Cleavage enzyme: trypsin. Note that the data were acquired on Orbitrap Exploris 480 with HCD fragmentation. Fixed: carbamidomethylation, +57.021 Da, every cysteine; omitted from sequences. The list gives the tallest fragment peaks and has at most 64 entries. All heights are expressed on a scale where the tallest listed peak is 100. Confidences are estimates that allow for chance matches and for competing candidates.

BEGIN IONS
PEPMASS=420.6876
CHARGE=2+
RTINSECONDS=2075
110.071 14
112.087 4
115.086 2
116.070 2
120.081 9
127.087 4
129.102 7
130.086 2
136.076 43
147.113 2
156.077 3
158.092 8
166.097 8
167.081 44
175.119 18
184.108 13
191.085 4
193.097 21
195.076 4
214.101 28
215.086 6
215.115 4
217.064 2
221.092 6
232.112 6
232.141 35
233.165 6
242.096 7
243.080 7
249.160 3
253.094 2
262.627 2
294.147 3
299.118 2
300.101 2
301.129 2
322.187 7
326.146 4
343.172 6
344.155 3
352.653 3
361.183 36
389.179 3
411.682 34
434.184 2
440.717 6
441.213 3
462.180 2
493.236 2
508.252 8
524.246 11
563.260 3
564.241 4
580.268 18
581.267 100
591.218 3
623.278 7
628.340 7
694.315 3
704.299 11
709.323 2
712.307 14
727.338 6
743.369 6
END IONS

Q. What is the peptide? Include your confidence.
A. QMGYEGR (99%)

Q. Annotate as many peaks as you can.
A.
175.119: y_1
232.141: y_2
361.183: y_3
524.246: y_4
262.627: y_4(2+)
581.267: y_5
712.307: y_6
158.092: y_1-17
215.115: y_2-17
343.172: y_3-18
344.155: y_3-17
563.260: y_5-18
564.241: y_5-17
242.096: b_2-18
243.080: b_2-17
299.118: b_3-18
300.101: b_3-17
462.180: b_4-18
591.218: b_5-18
232.112: a_2
411.682: precursor-18(2+)
193.097: int(GY-28)
221.092: int(GY)
112.087: immonium R-17
136.076: immonium Y

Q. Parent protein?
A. CoA ester lyase (GQ588_06385, A0A857DIJ0), residues 213 to 219.

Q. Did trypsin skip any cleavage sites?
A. Missed cleavages: none.